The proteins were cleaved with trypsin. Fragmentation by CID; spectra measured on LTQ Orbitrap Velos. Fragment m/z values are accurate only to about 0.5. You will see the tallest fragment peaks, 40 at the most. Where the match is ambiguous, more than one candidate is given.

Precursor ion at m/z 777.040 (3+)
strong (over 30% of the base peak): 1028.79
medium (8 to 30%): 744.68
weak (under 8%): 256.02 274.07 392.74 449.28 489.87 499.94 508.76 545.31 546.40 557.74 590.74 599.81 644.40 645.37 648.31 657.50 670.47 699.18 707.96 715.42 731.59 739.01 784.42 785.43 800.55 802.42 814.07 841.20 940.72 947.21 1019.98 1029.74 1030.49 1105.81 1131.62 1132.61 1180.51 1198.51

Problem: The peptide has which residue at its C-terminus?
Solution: T, that is, threonine.

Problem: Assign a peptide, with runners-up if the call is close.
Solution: [+229.1629]-DTVVASLTDPAEDHPDYPGT
Probability: 99%

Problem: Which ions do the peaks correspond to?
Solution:
y3 274.07
b3 545.31
y11-H2O^2 590.74
y11^2 599.81
b4 644.40
b4+i 645.37
y12-H2O^2 648.31
y12^2 657.50
y13^2 707.96
b5 715.42
b6-H2O 784.42
b6-H2O+i 785.43
b6 802.42
b17^2 1028.79
y9 1030.49
b9 1131.62
b9+i 1132.61
y11-H2O 1180.51
y11 1198.51